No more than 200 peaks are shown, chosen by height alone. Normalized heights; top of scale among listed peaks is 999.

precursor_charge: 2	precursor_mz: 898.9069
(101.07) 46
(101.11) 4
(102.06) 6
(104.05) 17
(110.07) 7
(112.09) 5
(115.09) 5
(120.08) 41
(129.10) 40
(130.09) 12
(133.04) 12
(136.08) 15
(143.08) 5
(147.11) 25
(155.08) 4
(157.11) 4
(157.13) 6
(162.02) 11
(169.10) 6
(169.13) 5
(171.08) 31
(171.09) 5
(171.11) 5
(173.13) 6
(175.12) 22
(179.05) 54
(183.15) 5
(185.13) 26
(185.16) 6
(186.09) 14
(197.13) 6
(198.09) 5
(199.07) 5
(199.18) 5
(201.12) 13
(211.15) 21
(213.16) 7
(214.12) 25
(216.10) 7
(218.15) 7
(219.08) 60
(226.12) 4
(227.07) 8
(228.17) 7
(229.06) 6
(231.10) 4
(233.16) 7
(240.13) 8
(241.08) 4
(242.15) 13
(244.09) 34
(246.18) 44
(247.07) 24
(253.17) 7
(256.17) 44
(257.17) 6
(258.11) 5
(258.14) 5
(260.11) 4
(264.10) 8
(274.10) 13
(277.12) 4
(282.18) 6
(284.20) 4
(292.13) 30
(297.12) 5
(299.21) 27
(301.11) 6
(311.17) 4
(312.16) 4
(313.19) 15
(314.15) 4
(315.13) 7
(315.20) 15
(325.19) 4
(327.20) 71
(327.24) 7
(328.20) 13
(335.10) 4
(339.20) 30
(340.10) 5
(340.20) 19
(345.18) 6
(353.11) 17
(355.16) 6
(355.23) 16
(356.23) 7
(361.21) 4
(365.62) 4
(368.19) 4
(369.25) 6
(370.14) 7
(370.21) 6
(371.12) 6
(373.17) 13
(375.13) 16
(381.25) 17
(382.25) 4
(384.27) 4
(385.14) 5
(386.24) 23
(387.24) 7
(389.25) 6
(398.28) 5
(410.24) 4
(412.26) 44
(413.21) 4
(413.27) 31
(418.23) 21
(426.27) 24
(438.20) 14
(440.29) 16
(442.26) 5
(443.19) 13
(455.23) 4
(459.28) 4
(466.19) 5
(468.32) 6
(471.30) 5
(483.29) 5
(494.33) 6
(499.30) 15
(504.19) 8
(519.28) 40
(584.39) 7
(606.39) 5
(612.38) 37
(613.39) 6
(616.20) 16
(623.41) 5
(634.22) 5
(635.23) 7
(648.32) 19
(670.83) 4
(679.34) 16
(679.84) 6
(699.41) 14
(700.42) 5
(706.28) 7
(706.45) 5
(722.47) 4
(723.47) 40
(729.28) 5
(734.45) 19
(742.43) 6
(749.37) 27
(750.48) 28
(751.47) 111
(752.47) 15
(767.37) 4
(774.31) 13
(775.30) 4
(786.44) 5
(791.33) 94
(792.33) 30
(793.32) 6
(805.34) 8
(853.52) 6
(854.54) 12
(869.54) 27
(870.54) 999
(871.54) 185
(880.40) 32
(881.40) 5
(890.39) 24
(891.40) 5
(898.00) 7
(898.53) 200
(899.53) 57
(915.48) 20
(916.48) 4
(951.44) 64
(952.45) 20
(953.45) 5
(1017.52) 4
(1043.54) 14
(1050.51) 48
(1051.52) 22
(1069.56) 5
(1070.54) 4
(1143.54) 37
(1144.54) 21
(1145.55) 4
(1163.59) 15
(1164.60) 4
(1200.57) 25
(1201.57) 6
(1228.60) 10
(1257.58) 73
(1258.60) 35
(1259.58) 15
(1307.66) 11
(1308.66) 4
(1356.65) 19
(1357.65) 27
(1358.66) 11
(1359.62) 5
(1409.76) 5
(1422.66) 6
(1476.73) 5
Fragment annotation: 101.07 is Imm-Q, 101.11 is Imm-K, 102.06 is Imm-E, 104.05 is Imm-M, 129.10 is y1-18, 130.09 is y1-17, 147.11 is y1, 219.08 is a2, 228.17 is y2-18, 229.06 is b2-18, 246.18 is y2, 247.07 is b2, 361.21 is y3, 375.13 is b3, 418.23 is y4, 519.28 is y5, 616.20 is b6-18, 634.22 is b6, 648.32 is y6, 729.28 is b7-18, 749.37 is y7, 880.40 is y8, 881.40 is y8 13C, 890.39 is precursor-17^2+, 951.44 is y9, 952.45 is y9 13C, 953.45 is y9 13C2, 1050.51 is y10, 1163.59 is y11, 1164.60 is y11 13C, 1307.66 is y13, 1308.66 is y13 13C, 1422.66 is y14
Possible identities:
1. DMQDGSIVAMTETGDVK, probability 99%
Elemental formula: C72H121N19O30S2
Theoretical neutral mass: 1795.7968 Da
Precursor mass error: +1.4 ppm
Backbone bonds with an ion: 14 of 16
From protein: Woronin body major protein (hex-1, P87252)
Location: 110-126
Organism: Neurospora crassa
Measured neutral mass: 1795.799 Da
Termini: one end was not made by the enzyme
Residues the ladder does not order: D1-M2, G5-S6

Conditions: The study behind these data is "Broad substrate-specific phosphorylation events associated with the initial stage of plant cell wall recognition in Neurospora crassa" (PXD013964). The origin of the sample is Neurospora crassa. Recorded for this sample: strain: FGSC 2489; genotype: wild type; medium: Vogel's salts, pre-grown on 2% sucrose; treatment: glucomannodextrins; dose: 2 mM; time: 2 minute. The enzyme used for digestion was trypsin. Data were collected on Q Exactive.